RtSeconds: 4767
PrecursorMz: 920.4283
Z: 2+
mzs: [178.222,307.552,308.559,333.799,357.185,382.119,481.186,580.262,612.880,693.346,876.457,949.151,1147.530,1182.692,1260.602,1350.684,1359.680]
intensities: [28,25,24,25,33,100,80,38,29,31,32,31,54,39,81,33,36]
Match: C(+39.99)THVVINEITQEEER
ID confidence: 0.40
Fragment ions: b3 (382.119), b4 (481.186), b5 (580.262), b6 (693.346), y9 (1147.530), y10 (1260.602), y11 (1359.680)

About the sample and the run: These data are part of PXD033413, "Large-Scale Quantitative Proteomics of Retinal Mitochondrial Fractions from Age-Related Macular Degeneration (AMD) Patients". Species of origin: Homo sapiens. Experimental condition: material: retinal pigment epithelium, organelle-enriched fraction; clinical group: early AMD (Minnesota Grading System stage 2). The sample was digested using trypsin. Measured on Orbitrap Fusion Lumos.